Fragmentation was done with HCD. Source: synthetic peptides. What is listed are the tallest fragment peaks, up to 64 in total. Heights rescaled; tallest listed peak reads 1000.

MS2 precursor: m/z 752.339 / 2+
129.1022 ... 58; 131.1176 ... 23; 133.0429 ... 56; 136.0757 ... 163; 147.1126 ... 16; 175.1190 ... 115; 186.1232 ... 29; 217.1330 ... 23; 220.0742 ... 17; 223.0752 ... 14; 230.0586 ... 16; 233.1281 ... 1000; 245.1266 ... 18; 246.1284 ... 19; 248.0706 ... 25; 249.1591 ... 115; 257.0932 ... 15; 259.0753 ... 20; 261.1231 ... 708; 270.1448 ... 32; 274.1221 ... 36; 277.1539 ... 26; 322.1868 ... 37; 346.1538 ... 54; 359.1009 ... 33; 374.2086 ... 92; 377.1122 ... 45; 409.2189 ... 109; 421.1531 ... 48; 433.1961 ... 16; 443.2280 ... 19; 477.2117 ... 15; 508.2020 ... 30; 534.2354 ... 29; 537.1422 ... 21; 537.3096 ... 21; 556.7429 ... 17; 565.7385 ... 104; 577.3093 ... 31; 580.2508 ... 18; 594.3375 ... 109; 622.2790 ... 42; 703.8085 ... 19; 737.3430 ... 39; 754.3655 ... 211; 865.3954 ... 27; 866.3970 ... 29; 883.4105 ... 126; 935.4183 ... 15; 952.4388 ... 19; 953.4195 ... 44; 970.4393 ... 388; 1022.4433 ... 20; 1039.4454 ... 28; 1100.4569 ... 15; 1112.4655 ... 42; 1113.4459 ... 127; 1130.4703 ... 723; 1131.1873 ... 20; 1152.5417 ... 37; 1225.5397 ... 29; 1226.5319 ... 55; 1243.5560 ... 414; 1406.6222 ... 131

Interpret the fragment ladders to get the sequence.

The neutral mass is 1502.663 Da for the 2+ precursor at m/z 752.339.

In the y series, reading runs from the C-terminus and begins at water plus a proton (19.018):
y1 175.1190: +156.1012 = R
y2 322.1868: +147.0678 = F
y3 409.2189: +87.0321 = S
y4 537.3096: +128.0907 = K
y5 594.3375: +57.0279 = G
y6 754.3655: +160.0280 = C(+57.02)
y7 883.4105: +129.0450 = E
y8 970.4393: +87.0288 = S
y9 1130.4703: +160.0310 = C(+57.02)
y10 1243.5560: +113.0857 = L/I
y11 1406.6222: +163.0662 = Y
Remainder from the last y ion to MH+: 97.05 = P

Reading from the N-terminal end, the b series starts at a proton (1.007):
b2 261.1231: +260.1158 = a gap, perhaps L/I + M(+15.99), or P + Y
b3 374.2086: +113.0855 = L/I
b4 534.2354: +160.0268 = C(+57.02)

Assigned peptide PYIC(cam)SEC(cam)GKSFR, theoretical mass 1502.665 Da. Caveat: nothing in these steps tells L from I.

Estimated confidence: 0.99
Fragment annotation:
175.1190,y1
322.1868,y2
409.2189,y3
537.3096,y4
594.3375,y5
754.3655,y6
883.4105,y7
970.4393,y8
1130.4703,y9
565.7385,y9^2
1243.5560,y10
622.2790,y10^2
1406.6222,y11
703.8085,y11^2
261.1231,b2
374.2086,b3
534.2354,b4
577.3093,y5-NH3
737.3430,y6-NH3
865.3954,y7-H2O
952.4388,y8-H2O
953.4195,y8-NH3
477.2117,y8-NH3^2
1112.4655,y9-H2O
1113.4459,y9-NH3
1225.5397,y10-H2O
1226.5319,y10-NH3
233.1281,a2
186.1232,int. GK
220.0742,int. C(cam)S-CO
230.0586,int. C(cam)S-H2O
246.1284,int. IC(cam)-CO
248.0706,int. C(cam)S
249.1591,int. YI-CO
274.1221,int. IC(cam)
277.1539,int. YI
346.1538,int. C(cam)GK
359.1009,int. C(cam)SE-H2O
377.1122,int. C(cam)SE
537.1422,int. C(cam)SEC(cam)
133.0429,imm. C(cam)
136.0757,imm. Y
866.3970,y7-H2O+i